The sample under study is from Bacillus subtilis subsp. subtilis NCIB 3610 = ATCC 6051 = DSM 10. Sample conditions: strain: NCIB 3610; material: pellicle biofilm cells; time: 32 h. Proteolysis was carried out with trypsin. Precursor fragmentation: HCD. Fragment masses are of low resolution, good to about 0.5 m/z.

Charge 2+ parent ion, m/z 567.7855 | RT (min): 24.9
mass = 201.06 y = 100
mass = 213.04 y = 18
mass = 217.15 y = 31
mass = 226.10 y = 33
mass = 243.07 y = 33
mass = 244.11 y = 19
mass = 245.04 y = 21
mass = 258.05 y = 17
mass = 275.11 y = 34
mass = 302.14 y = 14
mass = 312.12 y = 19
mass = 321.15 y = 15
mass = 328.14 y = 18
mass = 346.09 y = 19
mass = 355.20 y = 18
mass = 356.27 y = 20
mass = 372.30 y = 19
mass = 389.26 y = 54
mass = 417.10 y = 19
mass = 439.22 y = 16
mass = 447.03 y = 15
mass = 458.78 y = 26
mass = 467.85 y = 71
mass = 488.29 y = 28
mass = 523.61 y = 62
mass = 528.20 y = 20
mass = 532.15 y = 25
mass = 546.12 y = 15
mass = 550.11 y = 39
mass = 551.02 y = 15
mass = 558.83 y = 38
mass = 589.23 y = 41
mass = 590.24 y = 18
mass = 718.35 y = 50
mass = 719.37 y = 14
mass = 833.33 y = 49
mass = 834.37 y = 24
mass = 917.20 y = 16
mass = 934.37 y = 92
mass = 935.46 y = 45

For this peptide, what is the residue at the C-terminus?
That is lysine (K).

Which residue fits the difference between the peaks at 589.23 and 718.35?
Subtraction gives 129.12, which matches the residue mass of glutamate (E) (129.04).

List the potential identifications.
AETDETVNKK, confident, 99%

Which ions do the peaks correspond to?
201.06 (b2); 934.37 (y8); 467.85 (y8(2+)); 389.26 (y3); 718.35 (y6); 833.33 (y7); 935.46 (y8+i); 589.23 (y5); 558.83 (prec-H2O(2+)); 275.11 (y2); 488.29 (y4); 532.15 (y9(2+)); 834.37 (y7+i); 528.20 (b5-H2O); 417.10 (b4); 590.24 (y5+i); 258.05 (y2-NH3); 546.12 (b5); 719.37 (y6+i); 302.14 (b3)

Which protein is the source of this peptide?
Triosephosphate isomerase (tpiA, P27876), residues 103 to 112.

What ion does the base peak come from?
You are looking at b2 at m/z 201.06, which corresponds to the first 2 residues (AE), charge 1+.